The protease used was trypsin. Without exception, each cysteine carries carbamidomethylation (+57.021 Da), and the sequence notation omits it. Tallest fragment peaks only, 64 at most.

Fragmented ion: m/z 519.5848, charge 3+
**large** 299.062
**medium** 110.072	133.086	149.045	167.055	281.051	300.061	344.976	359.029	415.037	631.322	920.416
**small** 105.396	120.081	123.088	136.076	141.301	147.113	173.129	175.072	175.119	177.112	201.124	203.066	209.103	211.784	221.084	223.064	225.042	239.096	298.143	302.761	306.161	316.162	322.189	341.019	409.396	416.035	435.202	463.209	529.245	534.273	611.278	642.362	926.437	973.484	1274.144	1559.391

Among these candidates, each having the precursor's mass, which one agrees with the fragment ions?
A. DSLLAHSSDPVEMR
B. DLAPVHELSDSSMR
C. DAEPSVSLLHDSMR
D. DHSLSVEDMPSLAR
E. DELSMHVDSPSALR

Candidate A, DSLLAHSSDPVEMR. Count the b and y ions that match: 10 for A, 2 for B, 2 for C, 1 for D and 1 for E.

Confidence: very high, 99%
Assignments:
631.32  y5
110.07  immonium H
920.42  y8
175.07  a2
306.16  y2
175.12  y1
435.20  y3
534.27  y4
316.16  y5²⁺
209.10  y3-H2O²⁺
529.25  y9²⁺
926.44  b9
298.14  b3-H2O
322.19  internal LAH
203.07  b2